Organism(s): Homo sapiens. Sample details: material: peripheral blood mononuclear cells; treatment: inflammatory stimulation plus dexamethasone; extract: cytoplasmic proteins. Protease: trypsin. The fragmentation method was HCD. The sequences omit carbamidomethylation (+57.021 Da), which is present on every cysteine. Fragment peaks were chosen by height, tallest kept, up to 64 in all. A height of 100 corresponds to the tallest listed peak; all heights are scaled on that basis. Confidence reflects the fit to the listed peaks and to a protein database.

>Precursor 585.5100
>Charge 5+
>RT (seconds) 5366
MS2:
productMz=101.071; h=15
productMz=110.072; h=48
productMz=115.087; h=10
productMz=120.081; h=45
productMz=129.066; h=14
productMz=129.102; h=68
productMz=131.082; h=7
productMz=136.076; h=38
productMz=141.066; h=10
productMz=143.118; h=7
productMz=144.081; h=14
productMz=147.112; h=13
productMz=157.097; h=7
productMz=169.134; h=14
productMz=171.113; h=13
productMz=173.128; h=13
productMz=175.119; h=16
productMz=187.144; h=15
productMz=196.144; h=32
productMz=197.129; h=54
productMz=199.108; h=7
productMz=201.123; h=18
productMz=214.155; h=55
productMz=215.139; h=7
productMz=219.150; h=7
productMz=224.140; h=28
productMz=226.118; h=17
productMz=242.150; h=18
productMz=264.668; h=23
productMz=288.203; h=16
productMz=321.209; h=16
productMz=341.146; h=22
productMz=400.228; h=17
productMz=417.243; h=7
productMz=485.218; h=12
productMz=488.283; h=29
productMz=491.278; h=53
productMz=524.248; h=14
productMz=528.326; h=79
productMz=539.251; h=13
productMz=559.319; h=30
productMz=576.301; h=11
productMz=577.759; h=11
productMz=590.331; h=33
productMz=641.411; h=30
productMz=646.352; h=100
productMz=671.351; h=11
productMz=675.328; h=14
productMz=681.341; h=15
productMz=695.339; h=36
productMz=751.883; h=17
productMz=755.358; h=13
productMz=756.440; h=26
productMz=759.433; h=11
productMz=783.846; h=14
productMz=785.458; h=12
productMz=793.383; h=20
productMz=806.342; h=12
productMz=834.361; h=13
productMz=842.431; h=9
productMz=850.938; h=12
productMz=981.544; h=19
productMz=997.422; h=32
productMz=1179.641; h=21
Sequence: QLPSAGPDKN(+0.98)LVTGDHIPTPQDLPQRK, probability 75% / QLPSAGPDKNLVTGDHIPTPQDLPQRK selected as M+1, probability 10%
Matched peaks (best match):
101.071	a1
110.072	imm H
129.102	y1-H2O
147.112	y1
214.155	a2
224.140	b2-H2O
226.118	internal AGP
242.150	b2
264.668	y4^2+
321.209	y5^2+
341.146	internal PQD
491.278	y8^2+
528.326	y4
539.251	internal PTPQD
590.331	y10^2+
641.411	y5
756.440	y6
981.544	y8
1179.641	y10